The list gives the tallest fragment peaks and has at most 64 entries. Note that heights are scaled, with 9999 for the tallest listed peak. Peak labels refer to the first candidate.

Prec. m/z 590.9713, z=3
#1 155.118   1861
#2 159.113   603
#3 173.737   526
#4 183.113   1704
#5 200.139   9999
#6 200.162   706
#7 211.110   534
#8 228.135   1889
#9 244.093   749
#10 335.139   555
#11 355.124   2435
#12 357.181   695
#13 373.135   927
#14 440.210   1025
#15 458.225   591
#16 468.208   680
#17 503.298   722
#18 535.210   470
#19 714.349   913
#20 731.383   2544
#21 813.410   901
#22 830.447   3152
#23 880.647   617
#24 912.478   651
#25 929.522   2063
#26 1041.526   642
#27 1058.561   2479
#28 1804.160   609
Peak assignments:
y4	503.30
y6	731.38
y7	830.45
y8	929.52
y9	1058.56
b2	228.14
b3	357.18
y6-NH3	714.35
y7-NH3	813.41
y8-NH3	912.48
y9-NH3	1041.53
b2-NH3	211.11
b4-H2O	468.21
a2	200.14
EN internal	244.09
EEN-H2O internal	355.12
EEN internal	373.14
Best candidate: NIEENIEVVNNNNKK (confidence 0.99)
Formula: C73H123N23O28
Error: +0.7 ppm
Explained intensity: 78%
Cleavages seen: 7 of 14
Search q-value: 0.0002
Observed mass: 1769.892 Da

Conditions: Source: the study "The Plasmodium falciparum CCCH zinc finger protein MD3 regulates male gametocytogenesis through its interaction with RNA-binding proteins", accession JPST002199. Sample conditions: organism: Plasmodium falciparum. Protease for the digest: trypsin. Spectra were acquired by HCD fragmentation.